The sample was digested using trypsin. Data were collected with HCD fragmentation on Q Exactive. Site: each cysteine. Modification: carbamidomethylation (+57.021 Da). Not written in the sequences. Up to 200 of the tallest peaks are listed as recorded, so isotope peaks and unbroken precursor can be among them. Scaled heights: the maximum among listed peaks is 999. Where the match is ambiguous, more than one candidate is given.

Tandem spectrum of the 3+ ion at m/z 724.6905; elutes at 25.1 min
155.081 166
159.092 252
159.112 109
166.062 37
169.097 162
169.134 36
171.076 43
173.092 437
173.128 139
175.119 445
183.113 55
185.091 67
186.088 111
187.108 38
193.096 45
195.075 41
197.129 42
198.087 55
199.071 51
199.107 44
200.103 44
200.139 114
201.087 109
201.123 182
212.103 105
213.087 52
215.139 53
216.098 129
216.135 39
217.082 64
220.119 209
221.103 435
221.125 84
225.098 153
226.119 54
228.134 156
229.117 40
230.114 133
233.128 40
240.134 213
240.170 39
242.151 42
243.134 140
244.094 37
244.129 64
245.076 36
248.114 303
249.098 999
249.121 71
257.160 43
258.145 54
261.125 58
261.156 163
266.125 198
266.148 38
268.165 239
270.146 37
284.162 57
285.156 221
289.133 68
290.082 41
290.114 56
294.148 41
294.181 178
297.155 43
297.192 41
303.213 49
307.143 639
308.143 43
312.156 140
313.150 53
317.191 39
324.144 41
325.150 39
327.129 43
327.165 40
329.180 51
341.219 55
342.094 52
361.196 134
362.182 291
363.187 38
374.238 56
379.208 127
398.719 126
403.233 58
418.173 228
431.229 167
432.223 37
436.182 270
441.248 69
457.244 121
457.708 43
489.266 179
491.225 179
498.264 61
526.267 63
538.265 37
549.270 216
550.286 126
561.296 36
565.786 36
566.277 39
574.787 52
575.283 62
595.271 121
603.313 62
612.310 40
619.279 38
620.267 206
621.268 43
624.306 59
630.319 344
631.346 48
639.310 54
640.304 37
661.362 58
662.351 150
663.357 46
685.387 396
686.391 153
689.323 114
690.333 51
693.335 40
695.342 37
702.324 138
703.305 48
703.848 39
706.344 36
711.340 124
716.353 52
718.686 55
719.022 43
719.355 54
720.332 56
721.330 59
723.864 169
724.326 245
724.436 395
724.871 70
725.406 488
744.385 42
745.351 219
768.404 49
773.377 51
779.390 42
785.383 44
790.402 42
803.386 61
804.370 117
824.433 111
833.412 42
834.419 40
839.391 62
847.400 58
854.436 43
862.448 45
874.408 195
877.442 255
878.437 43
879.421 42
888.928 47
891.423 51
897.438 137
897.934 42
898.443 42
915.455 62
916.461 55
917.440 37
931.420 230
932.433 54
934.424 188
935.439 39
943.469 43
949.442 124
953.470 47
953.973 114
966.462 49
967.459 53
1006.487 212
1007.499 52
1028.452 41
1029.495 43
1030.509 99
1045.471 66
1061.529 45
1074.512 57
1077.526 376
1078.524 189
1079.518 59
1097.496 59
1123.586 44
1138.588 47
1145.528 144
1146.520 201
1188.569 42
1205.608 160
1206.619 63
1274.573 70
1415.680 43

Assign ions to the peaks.
b2-H2O 248.114, b2-NH3 249.098, b2 266.125, y2-H2O 289.133, y2-NH3 290.114, y2 307.143, y2 isotope 308.143, internal-KAE 329.180, b3-H2O 361.196, b3-NH3 362.182, b3-NH3 isotope 363.187, b3 379.208, y3-H2O 418.173, y3 436.182, internal-QKAE 457.244, b4-NH3 491.225, y4 549.270, b10-H2O++ 574.787, b10-NH3++ 575.283, y10++ 603.313, b5-H2O 619.279, b5-NH3 620.267, b5-NH3 isotope 621.268, b11-H2O++ 639.310, y5 662.351, y5 isotope 663.357, prec-H2O+++ 718.686, prec-H2O+++ isotope 719.022, prec-H2O+++ 2nd isotope 719.355, b6-H2O 720.332, y6-NH3 773.377, y6 790.402, b14-H2O++ 803.386, b7 839.391, y7 877.442, y15-NH3++ 888.928, y15++ 897.438, y15++ isotope 897.934, y15++ 2nd isotope 898.443, b8-H2O 949.442, y16++ 953.973, b8 967.459, y8 1006.487, y8 isotope 1007.499, y9 1077.526, y9 isotope 1078.524, y10 1205.608, y10 isotope 1206.619

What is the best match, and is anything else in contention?
QHLEETTQKAESQLLECK (confident, 99%)

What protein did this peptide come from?
Nucleoprotein TPR (TPR, P12270), residues 1111 to 1128.

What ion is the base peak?
Ion b2-NH3 is the peak at m/z 249.098: the first 2 residues (QH), charge 1+ after loss of ammonia.

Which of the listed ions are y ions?
y2, y3, y4, y5, y6, y7, y8, y9, y10, y15 and y16.